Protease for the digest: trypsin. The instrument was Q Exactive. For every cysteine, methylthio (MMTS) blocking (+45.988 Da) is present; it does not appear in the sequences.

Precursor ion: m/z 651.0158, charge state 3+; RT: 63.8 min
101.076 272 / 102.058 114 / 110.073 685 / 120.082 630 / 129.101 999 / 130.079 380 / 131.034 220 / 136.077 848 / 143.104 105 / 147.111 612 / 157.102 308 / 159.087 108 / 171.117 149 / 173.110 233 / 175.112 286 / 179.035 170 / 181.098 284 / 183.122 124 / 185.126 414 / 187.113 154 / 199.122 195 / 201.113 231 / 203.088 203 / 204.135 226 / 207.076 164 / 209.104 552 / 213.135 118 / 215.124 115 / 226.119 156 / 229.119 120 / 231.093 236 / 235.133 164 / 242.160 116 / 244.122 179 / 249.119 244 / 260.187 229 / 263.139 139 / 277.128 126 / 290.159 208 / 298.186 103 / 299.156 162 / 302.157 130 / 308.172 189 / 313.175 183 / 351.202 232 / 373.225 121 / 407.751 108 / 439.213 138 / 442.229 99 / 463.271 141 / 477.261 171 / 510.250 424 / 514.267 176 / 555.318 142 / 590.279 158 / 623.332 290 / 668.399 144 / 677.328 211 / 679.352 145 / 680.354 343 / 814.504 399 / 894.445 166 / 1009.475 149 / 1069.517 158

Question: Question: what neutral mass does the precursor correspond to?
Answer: 1950.026 Da, from (m/z − 1.00728) × 3.

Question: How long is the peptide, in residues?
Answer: It has 18 residues.

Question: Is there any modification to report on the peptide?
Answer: No, none to report.

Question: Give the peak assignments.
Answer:
ion	m/z
y1	147.111
y7	814.504
y7²⁺	407.751
b2	209.104
b3	308.172
b4	439.213
b5	510.250
b6	623.332
b7	680.354
b9	894.445
b10	1009.475
y1-H2O	129.101
y8-NH3²⁺	463.271
b3-H2O	290.159
internal PSKE	442.229
internal PSKEIL	668.399
Imm-H	110.073

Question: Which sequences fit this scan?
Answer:
1. HAVMAIGVDDQPSKEILK	secure, 99%

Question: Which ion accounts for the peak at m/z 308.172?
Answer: For m/z 308.172, the assignment is b3: the first 3 residues (HAV), charge 1+.